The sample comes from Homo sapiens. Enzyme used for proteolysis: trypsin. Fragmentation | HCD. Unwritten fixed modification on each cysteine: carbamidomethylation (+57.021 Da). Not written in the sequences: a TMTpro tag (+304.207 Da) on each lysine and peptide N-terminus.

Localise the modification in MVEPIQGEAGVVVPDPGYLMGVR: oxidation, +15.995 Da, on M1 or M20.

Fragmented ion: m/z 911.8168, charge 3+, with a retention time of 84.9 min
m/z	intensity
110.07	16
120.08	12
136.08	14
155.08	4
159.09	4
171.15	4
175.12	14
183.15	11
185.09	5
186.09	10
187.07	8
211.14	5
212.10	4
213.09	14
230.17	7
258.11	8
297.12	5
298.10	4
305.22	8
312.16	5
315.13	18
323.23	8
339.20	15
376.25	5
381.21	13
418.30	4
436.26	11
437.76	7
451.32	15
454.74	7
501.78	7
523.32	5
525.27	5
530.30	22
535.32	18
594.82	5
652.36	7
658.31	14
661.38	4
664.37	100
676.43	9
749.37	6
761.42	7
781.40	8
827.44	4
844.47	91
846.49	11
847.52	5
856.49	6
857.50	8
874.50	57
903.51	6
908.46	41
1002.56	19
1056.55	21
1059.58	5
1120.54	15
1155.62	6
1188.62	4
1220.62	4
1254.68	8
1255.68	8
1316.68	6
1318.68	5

On the basis of b3 at 664.37, b5 at 874.50 and y8 at 908.46, the site that fits is M20, not M1. The modification is on M20: MVEPIQGEAGVVVPDPGYLM(+15.99)GVR.

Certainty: highly likely, 95%
Matched peaks:
136.08: imm. Y
155.08: int PG
175.12: y1
183.15: int PI-CO
185.09: int PD-CO
186.09: int QG
187.07: int GE
211.14: int PI
213.09: int PD
258.11: int GEA
297.12: int QGE-H2O
305.22: intact tag
312.16: int VPD
315.13: int QGE
339.20: int PIQ
436.26: b1
454.74: y8^2
525.27: int PIQGE
535.32: b2
664.37: b3
761.42: b4
844.47: y8-CH4SO
856.49: b5-H2O
874.50: b5
908.46: y8
1002.56: b6
1056.55: y10-CH4SO
1059.58: b7
1120.54: y10
1155.62: y11-CH4SO
1188.62: b8
1254.68: y12-CH4SO
1255.68: y12-CH4SO isotope
1316.68: b10
1318.68: y12